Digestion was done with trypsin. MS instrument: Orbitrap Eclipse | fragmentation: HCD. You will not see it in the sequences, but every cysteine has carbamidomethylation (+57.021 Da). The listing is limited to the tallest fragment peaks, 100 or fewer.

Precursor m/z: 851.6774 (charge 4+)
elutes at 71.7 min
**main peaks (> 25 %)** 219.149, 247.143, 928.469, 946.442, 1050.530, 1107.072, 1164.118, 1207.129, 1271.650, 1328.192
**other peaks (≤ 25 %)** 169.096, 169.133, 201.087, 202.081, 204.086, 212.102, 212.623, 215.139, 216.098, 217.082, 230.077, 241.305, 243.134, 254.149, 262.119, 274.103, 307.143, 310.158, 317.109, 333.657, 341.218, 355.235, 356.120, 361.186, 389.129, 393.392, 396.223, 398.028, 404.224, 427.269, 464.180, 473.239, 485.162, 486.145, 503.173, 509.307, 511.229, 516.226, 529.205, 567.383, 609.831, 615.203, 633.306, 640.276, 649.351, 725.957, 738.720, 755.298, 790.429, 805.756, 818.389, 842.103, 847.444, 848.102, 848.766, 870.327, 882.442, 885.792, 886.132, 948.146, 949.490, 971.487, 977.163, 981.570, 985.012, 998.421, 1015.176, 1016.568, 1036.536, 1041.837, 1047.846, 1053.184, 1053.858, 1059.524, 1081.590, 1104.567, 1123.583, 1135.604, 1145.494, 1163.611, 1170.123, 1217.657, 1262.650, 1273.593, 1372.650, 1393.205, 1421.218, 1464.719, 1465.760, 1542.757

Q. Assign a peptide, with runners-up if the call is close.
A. VFNDSGEIESIIMLGQKAVVKFKDDEGFCK
P(correct): 0.99

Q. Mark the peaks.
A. 307.143 (y_2); 511.229 (y_4); 640.276 (y_5); 755.298 (y_6); 870.327 (y_7); 998.421 (y_8); 1145.494 (y_9); 1273.593 (y_10); 1372.650 (y_11); 1542.757 (y_13); 928.469 (y_16^2); 985.012 (y_17^2); 1050.530 (y_18^2); 1107.072 (y_19^2); 1163.611 (y_20^2); 1207.129 (y_21^2); 1271.650 (y_22^2); 848.102 (y_22^3); 1328.192 (y_23^2); 885.792 (y_23^3); 1421.218 (y_25^2); 1015.176 (y_27^3); 1053.184 (y_28^3); 247.143 (b_2); 361.186 (b_3); 1262.650 (y_22-H2O^2); 219.149 (a_2); 202.081 (int(ND-CO)); 215.139 (int(EI-CO)); 217.082 (int(ES)); 230.077 (int(ND)); 243.134 (int(EI)); 262.119 (int(FN)); 274.103 (int(SGE)); 317.109 (int(NDS)); 389.129 (int(DSGE)); 886.132 (y_23^3 13C); 1164.118 (y_20^2 13C)
Likely interfering peptide: NPALIPLYVCVGAGAIGAVYYM[Oxidation]AR/3 at m/z 852.44, with 212.102 (b_2); 396.223 (b_4); 509.307 (b_5); 946.442 (y_8); 981.570 (b_9); 1059.524 (y_9)